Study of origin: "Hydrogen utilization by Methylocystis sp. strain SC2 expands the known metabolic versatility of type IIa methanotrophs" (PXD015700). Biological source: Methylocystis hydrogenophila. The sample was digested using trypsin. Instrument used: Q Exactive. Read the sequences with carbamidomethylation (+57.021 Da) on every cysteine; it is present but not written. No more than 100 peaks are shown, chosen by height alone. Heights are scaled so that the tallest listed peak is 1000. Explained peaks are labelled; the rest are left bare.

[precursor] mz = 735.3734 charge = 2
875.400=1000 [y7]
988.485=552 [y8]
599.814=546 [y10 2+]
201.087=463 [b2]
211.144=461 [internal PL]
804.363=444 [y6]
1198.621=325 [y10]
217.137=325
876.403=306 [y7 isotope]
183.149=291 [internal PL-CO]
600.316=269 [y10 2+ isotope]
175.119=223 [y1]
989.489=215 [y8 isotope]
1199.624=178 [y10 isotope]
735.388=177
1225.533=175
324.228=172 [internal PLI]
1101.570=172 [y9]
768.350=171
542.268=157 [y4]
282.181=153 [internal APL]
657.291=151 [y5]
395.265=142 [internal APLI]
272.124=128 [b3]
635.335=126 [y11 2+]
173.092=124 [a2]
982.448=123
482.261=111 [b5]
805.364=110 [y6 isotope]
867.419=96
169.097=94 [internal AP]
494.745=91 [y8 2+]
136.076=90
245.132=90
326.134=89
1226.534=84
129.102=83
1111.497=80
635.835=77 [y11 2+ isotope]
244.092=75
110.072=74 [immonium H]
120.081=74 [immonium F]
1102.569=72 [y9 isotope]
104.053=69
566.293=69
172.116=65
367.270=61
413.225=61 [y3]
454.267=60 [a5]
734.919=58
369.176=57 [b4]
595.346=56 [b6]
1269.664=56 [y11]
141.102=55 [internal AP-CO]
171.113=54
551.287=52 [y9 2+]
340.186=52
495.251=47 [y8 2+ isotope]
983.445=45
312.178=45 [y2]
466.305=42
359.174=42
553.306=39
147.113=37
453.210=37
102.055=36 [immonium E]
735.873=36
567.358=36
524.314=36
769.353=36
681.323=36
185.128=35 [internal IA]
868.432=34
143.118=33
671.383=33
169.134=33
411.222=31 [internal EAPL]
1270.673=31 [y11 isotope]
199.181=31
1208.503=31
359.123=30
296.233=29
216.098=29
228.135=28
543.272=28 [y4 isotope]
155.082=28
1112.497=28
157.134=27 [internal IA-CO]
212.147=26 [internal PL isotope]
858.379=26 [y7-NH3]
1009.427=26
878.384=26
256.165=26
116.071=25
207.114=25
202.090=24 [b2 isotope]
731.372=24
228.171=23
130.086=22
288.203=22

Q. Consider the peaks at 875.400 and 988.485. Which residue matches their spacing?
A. The observed gap, 113.085, agrees with the residue mass of leucine or isoleucine (L/I), 113.084.

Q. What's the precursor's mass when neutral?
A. Using (m/z − 1.00728) × 2, the mass is 1468.732 Da.

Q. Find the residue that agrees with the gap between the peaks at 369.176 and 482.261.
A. The residue mass of leucine or isoleucine (L/I) is 113.084, which matches the gap of 113.085.

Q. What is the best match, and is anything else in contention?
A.
1. AEAPLIAFDETHR (prob. 99%)
Probably co-isolated: MLNEDVSDLYDR, charge 2, m/z 735.33; its peaks: b2 at 245.132, b3 at 359.174, y3 at 453.210, y4 at 566.293, y5 at 681.323, y6 at 768.350, y7 at 867.419, y8 at 982.448, y9 at 1111.497, y10 at 1225.533